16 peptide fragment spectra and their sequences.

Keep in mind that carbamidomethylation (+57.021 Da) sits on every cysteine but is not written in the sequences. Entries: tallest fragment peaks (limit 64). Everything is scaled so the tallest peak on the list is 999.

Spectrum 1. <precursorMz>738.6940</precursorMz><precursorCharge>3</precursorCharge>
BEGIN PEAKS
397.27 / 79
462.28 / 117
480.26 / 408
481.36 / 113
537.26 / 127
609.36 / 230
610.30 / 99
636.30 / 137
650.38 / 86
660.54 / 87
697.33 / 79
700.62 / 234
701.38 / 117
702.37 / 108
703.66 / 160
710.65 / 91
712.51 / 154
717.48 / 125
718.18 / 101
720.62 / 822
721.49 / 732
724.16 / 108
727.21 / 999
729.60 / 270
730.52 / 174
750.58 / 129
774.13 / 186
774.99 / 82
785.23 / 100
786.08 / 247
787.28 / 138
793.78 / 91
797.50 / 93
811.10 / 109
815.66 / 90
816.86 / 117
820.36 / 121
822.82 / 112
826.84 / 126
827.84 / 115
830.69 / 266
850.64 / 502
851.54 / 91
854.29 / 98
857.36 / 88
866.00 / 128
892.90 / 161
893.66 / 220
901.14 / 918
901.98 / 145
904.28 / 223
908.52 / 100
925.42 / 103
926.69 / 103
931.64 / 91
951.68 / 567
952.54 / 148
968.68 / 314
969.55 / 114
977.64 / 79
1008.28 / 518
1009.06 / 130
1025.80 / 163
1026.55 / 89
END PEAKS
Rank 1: QALTTEAVESYFSHLFENK [0.99]
Annotated peaks: {"b4-NH3+": 397.27, "y4+": 537.26, "y10++": 636.30, "y5+": 650.38, "b7-H2O+": 697.33, "y12++": 750.58, "y13++": 786.08, "y14++": 850.64, "y15++": 901.14, "y16++": 951.68, "b17-H2O++": 968.68, "b17++": 977.64, "y17++": 1008.28}

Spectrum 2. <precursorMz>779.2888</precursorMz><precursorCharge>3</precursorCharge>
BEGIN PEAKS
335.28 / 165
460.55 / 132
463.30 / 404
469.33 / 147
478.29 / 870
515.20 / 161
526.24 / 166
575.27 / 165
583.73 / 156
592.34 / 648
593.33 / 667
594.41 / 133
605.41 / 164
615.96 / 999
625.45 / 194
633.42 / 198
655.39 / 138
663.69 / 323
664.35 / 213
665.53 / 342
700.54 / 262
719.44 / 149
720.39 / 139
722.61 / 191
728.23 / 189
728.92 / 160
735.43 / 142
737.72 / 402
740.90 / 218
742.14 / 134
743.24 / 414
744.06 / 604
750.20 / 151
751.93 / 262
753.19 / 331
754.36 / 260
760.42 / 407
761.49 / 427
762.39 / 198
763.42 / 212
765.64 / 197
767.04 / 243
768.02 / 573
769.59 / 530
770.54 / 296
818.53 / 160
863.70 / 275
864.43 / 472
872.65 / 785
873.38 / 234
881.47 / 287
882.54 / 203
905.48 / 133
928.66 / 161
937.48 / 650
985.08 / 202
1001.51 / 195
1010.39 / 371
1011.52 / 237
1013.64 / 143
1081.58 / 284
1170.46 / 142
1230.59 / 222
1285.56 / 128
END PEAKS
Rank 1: YFGPQCQECDNCGQEQCR [0.99]
Annotated peaks: {"y2+": 335.28, "y3+": 463.30, "y7++": 469.33, "y8++": 526.24, "y9++": 583.73, "y4+": 592.34, "b5+": 593.33, "b5+ isotope": 594.41, "y10++": 663.69, "b11++": 700.54, "y11-H2O++": 719.44, "y5+": 720.39, "y11++": 728.23, "b6-H2O+": 735.43, "y6-NH3+": 760.42, "y13++": 872.65, "b7+": 881.47, "b7+ isotope": 882.54, "y7+": 937.48, "y15++": 985.08, "b16++": 1001.51, "b8+": 1010.39, "b8+ isotope": 1011.52, "y16++": 1013.64, "b17++": 1081.58, "b9+": 1170.46, "b10+": 1285.56}

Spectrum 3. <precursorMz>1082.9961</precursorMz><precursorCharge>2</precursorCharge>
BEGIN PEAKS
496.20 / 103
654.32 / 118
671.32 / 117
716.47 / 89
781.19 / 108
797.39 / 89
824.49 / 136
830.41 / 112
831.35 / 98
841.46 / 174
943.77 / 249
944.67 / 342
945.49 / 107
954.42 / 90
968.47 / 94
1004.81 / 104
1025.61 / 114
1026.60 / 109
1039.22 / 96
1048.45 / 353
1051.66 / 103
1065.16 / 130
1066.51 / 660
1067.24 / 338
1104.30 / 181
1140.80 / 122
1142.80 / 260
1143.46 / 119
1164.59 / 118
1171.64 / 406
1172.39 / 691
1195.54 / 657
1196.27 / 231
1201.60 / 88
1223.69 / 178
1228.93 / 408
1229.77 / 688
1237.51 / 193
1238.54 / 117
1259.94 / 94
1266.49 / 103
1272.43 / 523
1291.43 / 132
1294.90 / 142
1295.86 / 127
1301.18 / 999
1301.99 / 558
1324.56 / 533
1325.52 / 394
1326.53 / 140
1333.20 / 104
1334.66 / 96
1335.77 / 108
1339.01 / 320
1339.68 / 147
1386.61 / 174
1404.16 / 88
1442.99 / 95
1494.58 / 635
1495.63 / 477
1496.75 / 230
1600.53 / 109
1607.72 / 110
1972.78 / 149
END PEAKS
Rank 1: VNDSAAIGISGDYADYQFMK [0.90]
Annotated peaks: {"b7-NH3+": 654.32, "b7+": 671.32, "y5+": 716.47, "b9-NH3+": 824.49, "b9+": 841.46, "b11-NH3+": 968.47, "y8-NH3+": 1048.45, "y10+": 1237.51, "y10+ isotope": 1238.54, "y11+": 1324.56, "y11+ isotope": 1325.52, "b14+": 1334.66, "y13+": 1494.58, "y13+ isotope": 1495.63, "y14+": 1607.72}

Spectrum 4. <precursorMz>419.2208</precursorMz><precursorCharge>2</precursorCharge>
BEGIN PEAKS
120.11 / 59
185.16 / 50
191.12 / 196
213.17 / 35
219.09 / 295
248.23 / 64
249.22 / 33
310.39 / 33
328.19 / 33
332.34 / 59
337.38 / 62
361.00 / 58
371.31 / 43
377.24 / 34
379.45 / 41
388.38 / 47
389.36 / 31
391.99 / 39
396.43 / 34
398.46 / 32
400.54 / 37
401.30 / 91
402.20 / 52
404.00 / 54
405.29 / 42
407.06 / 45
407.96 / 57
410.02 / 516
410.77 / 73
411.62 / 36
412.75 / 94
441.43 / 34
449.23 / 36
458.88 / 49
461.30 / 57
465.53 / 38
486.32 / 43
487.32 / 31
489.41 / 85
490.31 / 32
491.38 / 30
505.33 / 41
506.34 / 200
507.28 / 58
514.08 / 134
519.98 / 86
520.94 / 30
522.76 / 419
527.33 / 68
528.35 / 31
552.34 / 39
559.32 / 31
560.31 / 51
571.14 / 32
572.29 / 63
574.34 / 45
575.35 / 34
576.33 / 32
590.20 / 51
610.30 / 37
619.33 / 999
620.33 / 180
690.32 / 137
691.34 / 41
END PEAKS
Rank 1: FALEETK [0.99]
Annotated peaks: {"a2+": 191.12, "b2+": 219.09, "y2+": 248.23, "b3+": 332.34, "y3+": 377.24, "prec-H2O++": 410.02, "b4+": 461.30, "y4-NH3+": 489.41, "y4-NH3+ isotope": 490.31, "y4+": 506.34, "y4+ isotope": 507.28, "b5-H2O+": 572.29, "b5+": 590.20, "y5+": 619.33, "y5+ isotope": 620.33, "y6+": 690.32}

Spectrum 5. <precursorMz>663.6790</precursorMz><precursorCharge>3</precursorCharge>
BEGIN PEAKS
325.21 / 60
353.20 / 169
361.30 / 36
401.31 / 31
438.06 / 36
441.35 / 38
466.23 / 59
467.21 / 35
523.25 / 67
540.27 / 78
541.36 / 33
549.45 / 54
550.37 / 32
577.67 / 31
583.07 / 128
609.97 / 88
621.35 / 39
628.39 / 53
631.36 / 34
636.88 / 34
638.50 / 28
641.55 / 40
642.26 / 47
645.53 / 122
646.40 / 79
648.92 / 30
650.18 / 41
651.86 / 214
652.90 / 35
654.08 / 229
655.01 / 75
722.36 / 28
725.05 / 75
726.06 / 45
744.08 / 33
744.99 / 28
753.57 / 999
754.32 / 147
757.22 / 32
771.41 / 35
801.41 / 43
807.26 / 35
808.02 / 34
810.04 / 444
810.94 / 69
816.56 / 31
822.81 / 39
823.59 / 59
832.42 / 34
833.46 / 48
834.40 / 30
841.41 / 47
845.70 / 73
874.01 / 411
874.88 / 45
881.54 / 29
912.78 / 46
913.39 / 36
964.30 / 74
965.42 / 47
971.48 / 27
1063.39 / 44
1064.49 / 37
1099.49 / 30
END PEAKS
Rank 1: ELGALGMVHAENGHLIAEK [0.90]
Annotated peaks: {"b4-H2O+": 353.20, "y17+++": 583.07, "y11++": 609.97, "y13++": 725.05, "y14++": 753.57, "b8+": 771.41, "y15++": 810.04, "y17++": 874.01, "y8+": 881.54}

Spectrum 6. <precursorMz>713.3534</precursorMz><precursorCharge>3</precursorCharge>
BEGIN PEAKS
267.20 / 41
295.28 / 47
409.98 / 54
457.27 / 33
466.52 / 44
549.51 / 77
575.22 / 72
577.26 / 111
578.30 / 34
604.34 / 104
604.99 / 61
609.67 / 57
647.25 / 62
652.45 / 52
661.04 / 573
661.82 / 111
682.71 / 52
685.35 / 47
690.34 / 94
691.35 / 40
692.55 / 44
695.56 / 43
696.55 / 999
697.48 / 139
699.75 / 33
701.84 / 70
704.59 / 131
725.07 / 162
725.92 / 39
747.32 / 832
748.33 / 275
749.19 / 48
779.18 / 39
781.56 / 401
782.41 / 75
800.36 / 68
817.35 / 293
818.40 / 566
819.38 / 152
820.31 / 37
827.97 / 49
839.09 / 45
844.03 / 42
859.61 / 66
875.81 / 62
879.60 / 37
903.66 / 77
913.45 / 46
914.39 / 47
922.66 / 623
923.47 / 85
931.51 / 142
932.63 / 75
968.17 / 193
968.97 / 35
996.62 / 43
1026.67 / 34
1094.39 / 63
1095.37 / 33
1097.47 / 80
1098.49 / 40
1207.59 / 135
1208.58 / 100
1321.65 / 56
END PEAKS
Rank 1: FFPYYVYNLIAGLDEEGK [0.90]
Annotated peaks: {"a2+": 267.20, "b2+": 295.28, "y9-H2O++": 457.27, "y5+": 577.26, "y5+ isotope": 578.30, "b9++": 604.34, "b10++": 661.04, "y6+": 690.34, "y6+ isotope": 691.35, "b11++": 696.55, "b12++": 725.07, "y7+": 747.32, "y7+ isotope": 748.33, "b13++": 781.56, "b6+": 817.35, "y8+": 818.40, "y8+ isotope": 819.38, "b14++": 839.09, "y16++": 922.66, "y9+": 931.51, "y9+ isotope": 932.63, "b16++": 968.17, "b8+": 1094.39, "b8+ isotope": 1095.37, "b9+": 1207.59, "b9+ isotope": 1208.58, "y12+": 1321.65}

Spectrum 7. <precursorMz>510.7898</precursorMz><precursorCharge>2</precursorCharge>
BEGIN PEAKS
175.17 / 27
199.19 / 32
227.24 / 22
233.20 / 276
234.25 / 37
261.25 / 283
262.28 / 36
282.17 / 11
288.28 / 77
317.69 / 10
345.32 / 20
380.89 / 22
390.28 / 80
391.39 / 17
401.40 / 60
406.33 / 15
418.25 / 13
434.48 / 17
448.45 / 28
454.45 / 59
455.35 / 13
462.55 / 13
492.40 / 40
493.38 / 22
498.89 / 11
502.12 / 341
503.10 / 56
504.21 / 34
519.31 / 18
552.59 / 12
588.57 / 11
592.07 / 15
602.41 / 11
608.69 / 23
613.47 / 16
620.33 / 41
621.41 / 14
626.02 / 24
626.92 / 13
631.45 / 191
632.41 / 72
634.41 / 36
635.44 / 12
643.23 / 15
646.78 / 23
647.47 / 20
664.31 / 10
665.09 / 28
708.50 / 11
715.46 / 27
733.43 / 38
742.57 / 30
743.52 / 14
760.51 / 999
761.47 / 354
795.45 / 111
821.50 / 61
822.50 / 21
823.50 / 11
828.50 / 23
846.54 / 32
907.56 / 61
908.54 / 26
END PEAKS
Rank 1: LFEETILR [0.99]
Annotated peaks: {"y1+": 175.17, "a2+": 233.20, "b2+": 261.25, "y2+": 288.28, "y6++": 380.89, "b3+": 390.28, "b3+ isotope": 391.39, "y3+": 401.40, "y7++": 454.45, "prec-H2O++": 502.12, "b5+": 620.33, "b5+ isotope": 621.41, "y5+": 631.45, "y5+ isotope": 632.41, "b6-H2O+": 715.46, "b6+": 733.43, "y6-H2O+": 742.57, "y6+": 760.51, "y6+ isotope": 761.47, "b7-H2O+": 828.50, "b7+": 846.54, "y7+": 907.56, "y7+ isotope": 908.54}

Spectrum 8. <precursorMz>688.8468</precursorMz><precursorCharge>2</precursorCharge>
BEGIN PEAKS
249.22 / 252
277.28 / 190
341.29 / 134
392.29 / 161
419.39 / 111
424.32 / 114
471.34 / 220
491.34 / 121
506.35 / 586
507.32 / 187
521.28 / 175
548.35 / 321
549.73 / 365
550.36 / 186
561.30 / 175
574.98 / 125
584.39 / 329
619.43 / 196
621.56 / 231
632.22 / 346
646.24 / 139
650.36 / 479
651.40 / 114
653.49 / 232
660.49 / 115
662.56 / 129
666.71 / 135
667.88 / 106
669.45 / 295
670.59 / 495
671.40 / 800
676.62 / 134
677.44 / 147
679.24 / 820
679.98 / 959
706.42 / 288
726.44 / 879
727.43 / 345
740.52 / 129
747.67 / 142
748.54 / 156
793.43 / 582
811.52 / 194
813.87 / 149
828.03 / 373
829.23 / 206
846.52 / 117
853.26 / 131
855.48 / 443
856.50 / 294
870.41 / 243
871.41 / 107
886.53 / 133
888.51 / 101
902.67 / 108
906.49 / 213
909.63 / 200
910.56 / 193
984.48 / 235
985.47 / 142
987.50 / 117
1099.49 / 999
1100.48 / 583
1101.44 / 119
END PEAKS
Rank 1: DIELLSSAGTDQK [0.99]
Annotated peaks: {"b4+": 471.34, "y4+": 491.34, "y5+": 548.35, "y11++": 574.98, "b5+": 584.39, "y6+": 619.43, "b6-H2O+": 653.49, "b6+": 671.40, "prec-H2O++": 679.98, "y7+": 706.42, "b7-H2O+": 740.52, "y8+": 793.43, "b8-H2O+": 811.52, "b9+": 886.53, "y9-H2O+": 888.51, "y9+": 906.49, "b10+": 987.50}

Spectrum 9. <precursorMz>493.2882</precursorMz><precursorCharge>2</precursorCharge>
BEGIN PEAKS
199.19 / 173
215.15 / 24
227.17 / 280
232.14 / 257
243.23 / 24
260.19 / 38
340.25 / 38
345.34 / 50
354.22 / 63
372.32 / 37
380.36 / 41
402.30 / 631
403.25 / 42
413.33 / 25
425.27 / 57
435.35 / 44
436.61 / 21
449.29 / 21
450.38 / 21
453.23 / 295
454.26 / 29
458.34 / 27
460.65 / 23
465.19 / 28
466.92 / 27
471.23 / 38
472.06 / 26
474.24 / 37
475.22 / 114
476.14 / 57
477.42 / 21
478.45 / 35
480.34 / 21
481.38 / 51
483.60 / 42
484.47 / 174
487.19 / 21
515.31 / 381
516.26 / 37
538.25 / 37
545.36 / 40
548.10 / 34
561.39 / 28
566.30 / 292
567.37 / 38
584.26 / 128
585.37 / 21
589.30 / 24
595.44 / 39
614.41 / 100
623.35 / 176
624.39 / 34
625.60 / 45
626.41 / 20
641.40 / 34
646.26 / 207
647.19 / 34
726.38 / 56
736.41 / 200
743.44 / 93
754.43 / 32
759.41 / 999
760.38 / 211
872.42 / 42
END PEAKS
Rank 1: ELEVLGLGR [0.99]
Annotated peaks: {"y2+": 232.14, "b2+": 243.23, "y3+": 345.34, "b3-H2O+": 354.22, "y4+": 402.30, "y4+ isotope": 403.25, "b4-H2O+": 453.23, "b4-H2O+ isotope": 454.26, "b4+": 471.23, "prec-H2O++": 484.47, "y5+": 515.31, "y5+ isotope": 516.26, "b5-H2O+": 566.30, "b5-H2O+ isotope": 567.37, "b5+": 584.26, "b5+ isotope": 585.37, "y6+": 614.41, "b6-H2O+": 623.35, "b6-H2O+ isotope": 624.39, "b6+": 641.40, "b7-H2O+": 736.41, "y7+": 743.44, "b7+": 754.43}

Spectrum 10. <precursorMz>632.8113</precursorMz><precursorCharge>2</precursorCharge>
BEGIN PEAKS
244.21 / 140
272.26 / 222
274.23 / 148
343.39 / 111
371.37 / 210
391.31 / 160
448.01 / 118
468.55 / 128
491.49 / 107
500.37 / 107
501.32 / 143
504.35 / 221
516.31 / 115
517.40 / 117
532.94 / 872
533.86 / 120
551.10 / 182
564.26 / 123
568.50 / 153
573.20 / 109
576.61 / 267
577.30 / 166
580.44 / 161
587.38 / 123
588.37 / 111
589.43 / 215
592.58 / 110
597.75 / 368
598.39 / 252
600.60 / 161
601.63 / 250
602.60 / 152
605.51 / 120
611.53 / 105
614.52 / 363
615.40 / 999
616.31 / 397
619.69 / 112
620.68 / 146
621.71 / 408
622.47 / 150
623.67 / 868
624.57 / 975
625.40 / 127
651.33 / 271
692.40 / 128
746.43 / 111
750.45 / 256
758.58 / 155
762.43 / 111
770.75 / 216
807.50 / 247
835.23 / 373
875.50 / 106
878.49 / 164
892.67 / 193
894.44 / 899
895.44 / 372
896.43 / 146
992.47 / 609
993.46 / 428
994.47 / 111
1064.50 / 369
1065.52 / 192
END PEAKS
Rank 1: TVAVSDQEM[Oxidation]LR [0.95]
Annotated peaks: {"a3+": 244.21, "b3+": 272.26, "a4+": 343.39, "b4+": 371.37, "y7++": 448.01, "y9++": 532.94, "y4+": 564.26, "b6+": 573.20, "prec-H2O++": 623.67, "y5+": 692.40, "y6+": 807.50, "y7+": 894.44, "y7+ isotope": 895.44, "y9+": 1064.50, "y9+ isotope": 1065.52}

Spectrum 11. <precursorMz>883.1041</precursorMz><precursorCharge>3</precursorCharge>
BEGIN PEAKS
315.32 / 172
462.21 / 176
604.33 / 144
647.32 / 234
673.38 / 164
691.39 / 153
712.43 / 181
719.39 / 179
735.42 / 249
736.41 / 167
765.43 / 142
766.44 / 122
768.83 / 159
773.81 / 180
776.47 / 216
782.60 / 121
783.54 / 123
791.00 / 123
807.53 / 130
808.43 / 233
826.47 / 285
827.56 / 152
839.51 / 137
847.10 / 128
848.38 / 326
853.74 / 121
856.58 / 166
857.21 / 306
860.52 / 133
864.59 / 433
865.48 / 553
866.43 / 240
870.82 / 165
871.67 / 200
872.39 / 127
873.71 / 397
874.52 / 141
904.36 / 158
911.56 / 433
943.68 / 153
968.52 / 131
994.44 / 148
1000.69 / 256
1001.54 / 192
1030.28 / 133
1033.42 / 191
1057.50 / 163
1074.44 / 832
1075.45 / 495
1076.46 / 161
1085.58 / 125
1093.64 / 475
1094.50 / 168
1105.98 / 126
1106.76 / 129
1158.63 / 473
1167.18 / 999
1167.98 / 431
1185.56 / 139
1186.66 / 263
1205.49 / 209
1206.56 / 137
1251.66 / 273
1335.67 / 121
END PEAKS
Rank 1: IIDKEINPYVDQWEQEGQFPAK [0.90]
Annotated peaks: {"y3+": 315.32, "y4+": 462.21, "y6+": 647.32, "b6+": 712.43, "y7+": 776.47, "b7+": 826.47, "b7+ isotope": 827.56, "b14++": 872.39, "y8+": 904.36, "y15++": 911.56, "y16++": 968.52, "y9+": 1033.42, "b18++": 1093.64, "b19++": 1167.18, "b10+": 1185.56}

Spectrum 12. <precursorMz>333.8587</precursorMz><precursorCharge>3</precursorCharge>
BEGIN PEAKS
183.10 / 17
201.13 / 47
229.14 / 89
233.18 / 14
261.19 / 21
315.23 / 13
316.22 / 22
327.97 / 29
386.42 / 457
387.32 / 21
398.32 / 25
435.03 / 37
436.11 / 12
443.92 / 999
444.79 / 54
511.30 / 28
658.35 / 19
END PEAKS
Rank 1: IDLFIHNK [0.99]
Annotated peaks: {"a2+": 201.13, "b2+": 229.14, "y2+": 261.19, "prec-H2O+++": 327.97, "y6++": 386.42, "y3+": 398.32, "y7++": 443.92, "y4+": 511.30, "y5+": 658.35}

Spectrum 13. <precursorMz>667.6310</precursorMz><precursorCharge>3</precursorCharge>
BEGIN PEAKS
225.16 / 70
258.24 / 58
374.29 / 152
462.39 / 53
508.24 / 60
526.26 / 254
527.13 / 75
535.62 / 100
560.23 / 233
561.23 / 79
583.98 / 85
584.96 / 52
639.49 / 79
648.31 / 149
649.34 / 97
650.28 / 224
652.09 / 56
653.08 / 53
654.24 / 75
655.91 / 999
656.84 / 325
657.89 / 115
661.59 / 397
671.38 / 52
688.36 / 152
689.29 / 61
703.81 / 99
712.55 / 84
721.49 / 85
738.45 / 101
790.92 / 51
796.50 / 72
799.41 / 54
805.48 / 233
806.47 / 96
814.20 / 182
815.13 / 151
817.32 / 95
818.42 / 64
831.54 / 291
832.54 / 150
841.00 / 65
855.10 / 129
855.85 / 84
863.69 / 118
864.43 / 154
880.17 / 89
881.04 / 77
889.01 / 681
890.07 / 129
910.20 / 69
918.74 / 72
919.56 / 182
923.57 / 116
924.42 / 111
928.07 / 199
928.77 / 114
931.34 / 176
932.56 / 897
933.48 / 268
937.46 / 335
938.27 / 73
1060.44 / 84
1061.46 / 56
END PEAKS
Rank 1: HSDGEKTGEENEQGEVQK [0.99]
Annotated peaks: {"b2+": 225.16, "y2-NH3+": 258.24, "y3+": 374.29, "b9-H2O++": 462.39, "b5-H2O+": 508.24, "b5+": 526.26, "b5+ isotope": 527.13, "b10++ or y14+++": 535.62, "y5+": 560.23, "y5+ isotope": 561.23, "b11-H2O++": 583.98, "b12-H2O++": 648.31, "b6+": 654.24, "prec-H2O+++": 661.59, "y6-NH3+": 671.38, "y6+": 688.36, "y6+ isotope": 689.29, "b13++": 721.49, "y13++ or b7-NH3+": 738.45, "y7-H2O+": 799.41, "b15-H2O++": 805.48, "b15++": 814.20, "y7+": 817.32, "y7+ isotope": 818.42, "y15++": 831.54, "y16++": 889.01, "b17++": 928.07, "y8+": 931.34, "y17++": 932.56, "y9+": 1060.44, "y9+ isotope": 1061.46}

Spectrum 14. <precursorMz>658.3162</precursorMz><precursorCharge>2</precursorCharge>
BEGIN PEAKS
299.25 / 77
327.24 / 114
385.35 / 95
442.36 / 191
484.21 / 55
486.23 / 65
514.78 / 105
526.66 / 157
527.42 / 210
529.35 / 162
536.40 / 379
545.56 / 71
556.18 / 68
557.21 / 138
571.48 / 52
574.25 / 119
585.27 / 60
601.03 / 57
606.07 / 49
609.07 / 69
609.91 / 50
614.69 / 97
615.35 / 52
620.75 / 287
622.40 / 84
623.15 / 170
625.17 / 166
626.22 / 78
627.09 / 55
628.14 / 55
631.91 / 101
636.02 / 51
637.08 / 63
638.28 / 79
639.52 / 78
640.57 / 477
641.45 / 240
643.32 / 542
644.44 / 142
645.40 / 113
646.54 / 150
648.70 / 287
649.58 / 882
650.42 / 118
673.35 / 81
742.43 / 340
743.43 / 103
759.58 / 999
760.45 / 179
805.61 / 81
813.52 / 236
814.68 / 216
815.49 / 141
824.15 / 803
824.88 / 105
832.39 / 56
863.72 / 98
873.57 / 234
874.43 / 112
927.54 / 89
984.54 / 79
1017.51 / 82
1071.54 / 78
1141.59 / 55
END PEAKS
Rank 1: DESGNAVNSGPIR [0.99]
Annotated peaks: {"y3+": 385.35, "y4+": 442.36, "b5-NH3+": 486.23, "y5+": 529.35, "y11++": 536.40, "b6-H2O+": 556.18, "b6-NH3+": 557.21, "b6+": 574.25, "y12++": 601.03, "y6+": 643.32, "y6+ isotope": 644.44, "prec-H2O++": 649.58, "b7+": 673.35, "y7+": 742.43, "y7+ isotope": 743.43, "y8+": 813.52, "y9+": 927.54, "y10+": 984.54, "y11+": 1071.54, "b12+": 1141.59}

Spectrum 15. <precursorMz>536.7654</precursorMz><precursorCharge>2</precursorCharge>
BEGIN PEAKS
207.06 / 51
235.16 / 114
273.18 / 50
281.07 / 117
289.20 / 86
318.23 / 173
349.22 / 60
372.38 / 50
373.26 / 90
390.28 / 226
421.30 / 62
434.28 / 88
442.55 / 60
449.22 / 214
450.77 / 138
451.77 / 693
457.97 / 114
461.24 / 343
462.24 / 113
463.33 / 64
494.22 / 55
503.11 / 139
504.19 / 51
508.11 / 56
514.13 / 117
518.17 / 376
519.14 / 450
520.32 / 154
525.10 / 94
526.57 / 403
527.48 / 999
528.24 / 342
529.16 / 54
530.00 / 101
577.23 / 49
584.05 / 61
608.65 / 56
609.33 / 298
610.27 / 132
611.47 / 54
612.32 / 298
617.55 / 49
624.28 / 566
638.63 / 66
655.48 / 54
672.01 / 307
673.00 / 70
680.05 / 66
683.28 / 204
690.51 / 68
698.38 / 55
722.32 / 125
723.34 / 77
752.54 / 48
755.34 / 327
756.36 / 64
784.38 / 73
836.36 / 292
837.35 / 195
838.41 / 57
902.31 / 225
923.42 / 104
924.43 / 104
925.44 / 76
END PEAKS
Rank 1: GIFMYATNR [0.99]
Annotated peaks: {"y2+": 289.20, "b3+": 318.23, "y3-NH3+": 373.26, "y3+": 390.28, "a4+": 421.30, "b4+": 449.22, "y7++": 451.77, "y4+": 461.24, "y4+ isotope": 462.24, "prec-H2O++": 527.48, "b5+": 612.32, "y5+": 624.28, "b6+": 683.28, "y6+": 755.34, "b7+": 784.38, "y7+": 902.31}

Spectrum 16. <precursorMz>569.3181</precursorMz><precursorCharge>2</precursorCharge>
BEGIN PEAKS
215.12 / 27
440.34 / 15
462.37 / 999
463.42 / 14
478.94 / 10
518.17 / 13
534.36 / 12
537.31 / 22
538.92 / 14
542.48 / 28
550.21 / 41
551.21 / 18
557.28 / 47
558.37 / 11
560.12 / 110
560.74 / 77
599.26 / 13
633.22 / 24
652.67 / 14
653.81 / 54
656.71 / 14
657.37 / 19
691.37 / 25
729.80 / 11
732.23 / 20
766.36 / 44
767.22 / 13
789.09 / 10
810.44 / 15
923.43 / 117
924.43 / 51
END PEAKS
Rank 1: LTPQVFSAFK [0.90]
Annotated peaks: {"b2+": 215.12, "y8++": 462.37, "prec-H2O++": 560.12, "y8+": 923.43, "y8+ isotope": 924.43}

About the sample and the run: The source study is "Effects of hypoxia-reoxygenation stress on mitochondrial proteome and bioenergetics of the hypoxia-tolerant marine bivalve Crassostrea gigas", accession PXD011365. This one is from Magallana gigas. Digestion protease: trypsin. Fragment masses are of low resolution, good to about 0.5 m/z.